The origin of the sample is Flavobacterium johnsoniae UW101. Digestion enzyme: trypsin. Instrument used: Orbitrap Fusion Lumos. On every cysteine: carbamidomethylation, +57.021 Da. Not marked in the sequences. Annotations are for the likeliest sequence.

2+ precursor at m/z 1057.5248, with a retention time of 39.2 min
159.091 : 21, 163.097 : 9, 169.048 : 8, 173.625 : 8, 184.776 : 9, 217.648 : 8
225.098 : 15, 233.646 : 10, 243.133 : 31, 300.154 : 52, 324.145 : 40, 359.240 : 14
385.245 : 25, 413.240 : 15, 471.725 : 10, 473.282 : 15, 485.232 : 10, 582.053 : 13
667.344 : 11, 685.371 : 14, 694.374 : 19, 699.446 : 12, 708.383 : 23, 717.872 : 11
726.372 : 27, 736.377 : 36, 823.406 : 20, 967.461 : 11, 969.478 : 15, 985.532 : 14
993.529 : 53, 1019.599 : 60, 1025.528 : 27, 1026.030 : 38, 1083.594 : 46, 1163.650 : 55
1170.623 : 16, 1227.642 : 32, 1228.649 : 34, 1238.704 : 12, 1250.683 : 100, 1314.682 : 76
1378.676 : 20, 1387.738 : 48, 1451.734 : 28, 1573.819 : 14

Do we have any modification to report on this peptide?
Yes, record oxidation on M11 and oxidation on M13.

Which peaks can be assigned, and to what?
y3 at 359.240, y4 at 473.282, y6 at 699.446, y13 at 1378.676, b2 at 243.133, b3 at 300.154, b4 at 413.240, b6 at 736.377, b7 at 823.406, b9 at 967.461, y10-CH4SO at 1083.594, y11-CH4SO at 1170.623, y12-CH4SO at 1227.642, y13-CH4SO at 1314.682, y14-CH4SO at 1451.734, a4 at 385.245, a6 at 708.383, parent-CH4SO^2+ at 1025.528, W immonium at 159.091, parent-CH4SO^2+ M+1 at 1026.030, y12-CH4SO M+1 at 1228.649

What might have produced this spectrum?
{"LEGIWHSGSPM[Oxidation]GM[Oxidation]IINAIR": 0.99}

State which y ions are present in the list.
y3, y4, y6 and y13.

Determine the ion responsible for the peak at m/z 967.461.
You are looking at b9 at m/z 967.461, which corresponds to the first 9 residues (LEGIWHSGS), charge 1+.

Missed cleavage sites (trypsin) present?
No, none.